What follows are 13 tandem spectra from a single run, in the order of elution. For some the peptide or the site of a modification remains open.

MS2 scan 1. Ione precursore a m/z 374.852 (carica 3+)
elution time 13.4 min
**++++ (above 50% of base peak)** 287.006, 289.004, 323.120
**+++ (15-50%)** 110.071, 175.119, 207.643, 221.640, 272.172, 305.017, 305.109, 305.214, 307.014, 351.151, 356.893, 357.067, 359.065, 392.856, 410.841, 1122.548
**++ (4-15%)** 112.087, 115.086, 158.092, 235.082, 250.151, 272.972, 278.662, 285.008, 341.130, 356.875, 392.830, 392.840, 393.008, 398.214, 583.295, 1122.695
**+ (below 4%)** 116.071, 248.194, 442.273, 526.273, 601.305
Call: [+304.2071]-HGGAGS[+79.9663]PR
Confidence in the match: fair
Also possible: none
Observed mass: 1121.534 Da
Identified fragments:
ion	m/z
y1	175.119
imm. H	110.071
y2	272.172
b1(2+)	221.640
intact tag	305.214
b2(2+)	250.151
y7-H3PO4	583.295
b3(2+)	278.662
imm. R-NH3	112.087
y4-H3PO4	398.214
y1-NH3	158.092
y6-H3PO4	526.273
b1	442.273

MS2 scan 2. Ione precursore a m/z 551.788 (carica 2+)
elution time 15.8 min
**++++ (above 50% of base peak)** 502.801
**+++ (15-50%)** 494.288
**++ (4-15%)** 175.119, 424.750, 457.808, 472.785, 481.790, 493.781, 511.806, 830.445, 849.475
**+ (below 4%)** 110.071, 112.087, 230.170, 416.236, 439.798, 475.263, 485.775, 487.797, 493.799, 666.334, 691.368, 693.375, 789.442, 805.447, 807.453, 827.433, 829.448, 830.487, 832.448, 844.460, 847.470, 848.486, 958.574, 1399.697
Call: unidentified
Observed mass: 1101.561 Da

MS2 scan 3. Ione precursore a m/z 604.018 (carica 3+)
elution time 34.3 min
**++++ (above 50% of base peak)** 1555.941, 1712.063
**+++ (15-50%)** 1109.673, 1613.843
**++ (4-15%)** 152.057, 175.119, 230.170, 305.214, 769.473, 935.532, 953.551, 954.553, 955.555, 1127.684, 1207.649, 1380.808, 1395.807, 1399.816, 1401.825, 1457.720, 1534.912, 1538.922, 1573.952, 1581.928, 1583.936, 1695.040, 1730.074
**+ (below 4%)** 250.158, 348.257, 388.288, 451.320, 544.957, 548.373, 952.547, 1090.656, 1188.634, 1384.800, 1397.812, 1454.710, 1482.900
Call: [+304.2071]-SK[+304.2071]PK[+304.2071]S[+79.9663]DR
Confidence in the match: speculative
Also possible: [+304.2071]-S[+79.9663]K[+304.2071]PK[+304.2071]SDR (speculative)
Too few site-determining ions to place the modification firmly.
Observed mass: 1809.032 Da
Identified fragments under the best match:
ion	m/z
y1	175.119
b6-H3PO4(2+)	769.473
intact tag	305.214

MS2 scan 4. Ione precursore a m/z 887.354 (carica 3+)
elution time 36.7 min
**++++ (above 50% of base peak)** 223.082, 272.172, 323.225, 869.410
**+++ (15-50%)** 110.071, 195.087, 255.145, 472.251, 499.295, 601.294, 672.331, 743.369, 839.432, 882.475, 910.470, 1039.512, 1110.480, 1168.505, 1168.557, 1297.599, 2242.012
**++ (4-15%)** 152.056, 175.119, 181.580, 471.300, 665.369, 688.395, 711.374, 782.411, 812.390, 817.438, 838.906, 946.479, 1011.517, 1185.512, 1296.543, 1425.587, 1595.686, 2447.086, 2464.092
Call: unknown
Observed mass: 2659.040 Da

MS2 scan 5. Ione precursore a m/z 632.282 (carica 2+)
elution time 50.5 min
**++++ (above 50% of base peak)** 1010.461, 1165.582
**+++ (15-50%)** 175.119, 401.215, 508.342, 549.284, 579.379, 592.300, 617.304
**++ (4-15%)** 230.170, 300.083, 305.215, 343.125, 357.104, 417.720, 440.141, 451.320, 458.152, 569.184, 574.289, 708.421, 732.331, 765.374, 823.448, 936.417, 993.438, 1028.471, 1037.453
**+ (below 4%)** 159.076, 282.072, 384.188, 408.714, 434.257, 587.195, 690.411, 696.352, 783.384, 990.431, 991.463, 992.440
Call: [+304.2071]-EDFS[+79.9663]PER
Confidence in the match: fair
Also possible: none
Observed mass: 1262.549 Da
Identified fragments:
ion	m/z
y5-H3PO4	617.304
y3	401.215
b2	549.284
y1	175.119
b4-H3PO4	765.374
y6-H3PO4	732.331
intact tag	305.215
b1	434.257
y3-NH3	384.188
b6-H3PO4	991.463
b3	696.352

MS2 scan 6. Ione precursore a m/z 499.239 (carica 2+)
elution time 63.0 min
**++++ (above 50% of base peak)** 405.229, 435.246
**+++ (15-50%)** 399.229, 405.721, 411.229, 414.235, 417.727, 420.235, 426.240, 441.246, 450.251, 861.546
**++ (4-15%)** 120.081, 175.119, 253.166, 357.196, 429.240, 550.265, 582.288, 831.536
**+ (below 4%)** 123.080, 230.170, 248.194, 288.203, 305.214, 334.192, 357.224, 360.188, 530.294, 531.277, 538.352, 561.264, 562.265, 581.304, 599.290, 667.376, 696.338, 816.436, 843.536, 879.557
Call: unidentified
Observed mass: 996.463 Da

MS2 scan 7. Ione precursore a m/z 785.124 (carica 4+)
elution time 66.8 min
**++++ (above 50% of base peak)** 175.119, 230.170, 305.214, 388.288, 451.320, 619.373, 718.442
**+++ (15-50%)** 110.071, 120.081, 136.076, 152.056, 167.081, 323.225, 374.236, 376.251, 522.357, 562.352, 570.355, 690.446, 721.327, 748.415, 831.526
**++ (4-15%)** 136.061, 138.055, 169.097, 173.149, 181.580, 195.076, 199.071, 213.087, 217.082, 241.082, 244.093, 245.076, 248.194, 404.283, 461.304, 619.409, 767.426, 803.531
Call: unassigned
Observed mass: 3136.467 Da

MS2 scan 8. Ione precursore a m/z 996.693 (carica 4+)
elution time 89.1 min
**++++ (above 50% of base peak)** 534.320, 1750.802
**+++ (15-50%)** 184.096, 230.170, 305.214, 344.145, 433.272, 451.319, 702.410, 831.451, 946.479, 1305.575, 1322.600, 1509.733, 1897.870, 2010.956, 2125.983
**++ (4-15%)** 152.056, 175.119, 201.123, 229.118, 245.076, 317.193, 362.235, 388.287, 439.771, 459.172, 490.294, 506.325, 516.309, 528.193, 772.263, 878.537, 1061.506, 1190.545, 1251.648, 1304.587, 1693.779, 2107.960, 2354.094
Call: unidentified
Observed mass: 3982.743 Da

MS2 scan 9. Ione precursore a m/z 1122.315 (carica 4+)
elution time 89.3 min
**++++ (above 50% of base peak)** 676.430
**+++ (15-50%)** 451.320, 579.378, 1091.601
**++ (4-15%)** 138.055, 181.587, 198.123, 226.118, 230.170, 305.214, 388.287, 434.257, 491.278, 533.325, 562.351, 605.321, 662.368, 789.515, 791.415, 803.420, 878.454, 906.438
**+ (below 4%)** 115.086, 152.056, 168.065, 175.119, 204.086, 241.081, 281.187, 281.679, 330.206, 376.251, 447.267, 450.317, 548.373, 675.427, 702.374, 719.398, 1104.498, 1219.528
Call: no reliable match
Observed mass: 4485.231 Da

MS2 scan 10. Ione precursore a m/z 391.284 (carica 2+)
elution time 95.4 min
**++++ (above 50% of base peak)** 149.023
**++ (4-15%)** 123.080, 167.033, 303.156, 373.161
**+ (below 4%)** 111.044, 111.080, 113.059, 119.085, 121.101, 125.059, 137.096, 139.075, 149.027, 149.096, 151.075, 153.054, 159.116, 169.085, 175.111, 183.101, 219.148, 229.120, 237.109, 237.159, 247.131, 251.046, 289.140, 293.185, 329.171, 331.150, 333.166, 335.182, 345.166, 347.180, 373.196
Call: no peptide assigned
Observed mass: 780.553 Da

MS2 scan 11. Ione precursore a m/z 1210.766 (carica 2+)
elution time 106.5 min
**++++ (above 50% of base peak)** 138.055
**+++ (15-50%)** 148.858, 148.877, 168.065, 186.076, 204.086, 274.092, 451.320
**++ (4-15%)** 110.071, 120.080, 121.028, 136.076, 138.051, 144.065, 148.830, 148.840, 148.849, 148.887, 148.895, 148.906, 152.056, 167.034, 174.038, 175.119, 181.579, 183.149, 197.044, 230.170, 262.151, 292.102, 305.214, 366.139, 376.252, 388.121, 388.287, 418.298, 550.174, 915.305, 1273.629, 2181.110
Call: no reliable match
Observed mass: 2419.517 Da

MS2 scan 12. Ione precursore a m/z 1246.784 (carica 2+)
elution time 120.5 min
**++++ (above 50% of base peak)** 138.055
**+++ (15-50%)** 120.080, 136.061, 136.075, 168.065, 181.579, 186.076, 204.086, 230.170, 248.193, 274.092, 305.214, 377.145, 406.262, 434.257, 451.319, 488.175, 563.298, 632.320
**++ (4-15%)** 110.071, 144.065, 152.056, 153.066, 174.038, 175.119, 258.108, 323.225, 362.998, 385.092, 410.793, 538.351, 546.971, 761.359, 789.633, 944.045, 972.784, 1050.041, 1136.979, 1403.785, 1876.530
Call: unknown
Observed mass: 2491.553 Da

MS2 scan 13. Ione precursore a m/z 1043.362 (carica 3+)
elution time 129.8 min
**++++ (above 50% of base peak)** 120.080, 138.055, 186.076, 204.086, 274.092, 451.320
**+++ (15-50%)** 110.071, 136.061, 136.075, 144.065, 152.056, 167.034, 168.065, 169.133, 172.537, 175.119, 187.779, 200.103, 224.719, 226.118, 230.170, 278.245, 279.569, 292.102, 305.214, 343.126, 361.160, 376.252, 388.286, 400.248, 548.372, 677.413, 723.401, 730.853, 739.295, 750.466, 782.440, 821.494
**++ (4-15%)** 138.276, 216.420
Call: no peptide assigned
Observed mass: 3127.064 Da

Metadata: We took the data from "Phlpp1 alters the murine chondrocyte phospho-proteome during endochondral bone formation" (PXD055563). Origin (species): Mus musculus. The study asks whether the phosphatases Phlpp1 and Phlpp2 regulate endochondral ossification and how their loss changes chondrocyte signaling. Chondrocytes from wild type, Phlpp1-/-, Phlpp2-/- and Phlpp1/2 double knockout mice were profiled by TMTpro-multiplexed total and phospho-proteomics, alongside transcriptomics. Sample conditions: material: chondrocytes; extract: phosphopeptide enriched (Fe-NTA); fraction: 10. Protein digestion was performed with trypsin. The measurements were made on Orbitrap Fusion Lumos.